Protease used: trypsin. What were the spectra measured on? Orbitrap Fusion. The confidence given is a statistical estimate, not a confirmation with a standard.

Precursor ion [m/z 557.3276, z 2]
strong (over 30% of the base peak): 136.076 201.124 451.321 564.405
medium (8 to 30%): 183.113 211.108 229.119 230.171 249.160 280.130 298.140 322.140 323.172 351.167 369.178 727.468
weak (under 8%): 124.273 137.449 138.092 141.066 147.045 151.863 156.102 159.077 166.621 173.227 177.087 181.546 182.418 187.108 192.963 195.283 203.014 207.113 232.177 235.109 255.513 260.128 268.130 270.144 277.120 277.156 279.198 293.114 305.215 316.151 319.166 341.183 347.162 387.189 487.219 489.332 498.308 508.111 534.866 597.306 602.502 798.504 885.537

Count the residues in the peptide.
Its length is 7 residues.

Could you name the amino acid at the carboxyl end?
Lysine (K)

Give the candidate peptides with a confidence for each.
EVSAYIK(tmtpro)
Assignment confidence: 98%

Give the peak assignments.
451.321 is y1 | 201.124 is a2 | 564.405 is y2 | 136.076 is immonium Y | 298.140 is b3-H2O | 727.468 is y3 | 229.119 is b2 | 211.108 is b2-H2O | 322.140 is SAY internal | 369.178 is b4-H2O | 249.160 is YI-CO internal | 316.151 is b3 | 885.537 is y5 | 159.077 is SA internal | 798.504 is y4 | 305.215 is cleaved tag | 235.109 is AY internal | 207.113 is AY-CO internal | 277.156 is YI internal | 387.189 is b4 | 187.108 is VS internal | 141.066 is SA-H2O internal

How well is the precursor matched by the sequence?
Error +0.4 ppm vs. calculated m/z 557.3274.